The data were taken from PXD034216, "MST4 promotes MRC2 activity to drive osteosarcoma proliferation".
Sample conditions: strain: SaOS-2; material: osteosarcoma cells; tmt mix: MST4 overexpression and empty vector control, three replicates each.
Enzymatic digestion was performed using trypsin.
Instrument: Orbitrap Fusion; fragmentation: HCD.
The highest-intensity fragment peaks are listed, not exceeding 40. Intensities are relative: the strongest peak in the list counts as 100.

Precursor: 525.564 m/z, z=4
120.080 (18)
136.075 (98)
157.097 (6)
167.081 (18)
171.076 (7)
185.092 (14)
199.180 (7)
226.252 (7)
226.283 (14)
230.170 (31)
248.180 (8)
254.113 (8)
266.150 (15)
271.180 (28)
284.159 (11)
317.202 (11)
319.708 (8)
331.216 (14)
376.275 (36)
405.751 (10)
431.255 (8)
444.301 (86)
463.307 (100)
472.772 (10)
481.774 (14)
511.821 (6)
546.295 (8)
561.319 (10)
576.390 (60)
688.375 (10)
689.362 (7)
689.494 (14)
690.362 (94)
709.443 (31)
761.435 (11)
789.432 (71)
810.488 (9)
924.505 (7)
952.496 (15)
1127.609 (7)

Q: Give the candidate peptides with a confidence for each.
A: [TMT6plex]-TLPPATSTEPSVILSK[TMT6plex]
Assignment confidence: near certain, 99%

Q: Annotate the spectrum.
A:
- 463.307: y2
- 444.301: b2
- 576.390: y3
- 376.275: y1
- 230.170: whole tag
- 709.443: b5
- 266.150: int PPA
- 331.216: b1
- 284.159: int PSV
- 810.488: b6
- 1127.609: b9

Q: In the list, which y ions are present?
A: y1, y2 and y3.

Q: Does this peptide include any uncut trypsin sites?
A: There are none.

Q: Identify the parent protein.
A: Protein LYRIC (MTDH, Q86UE4), residues 511 to 526.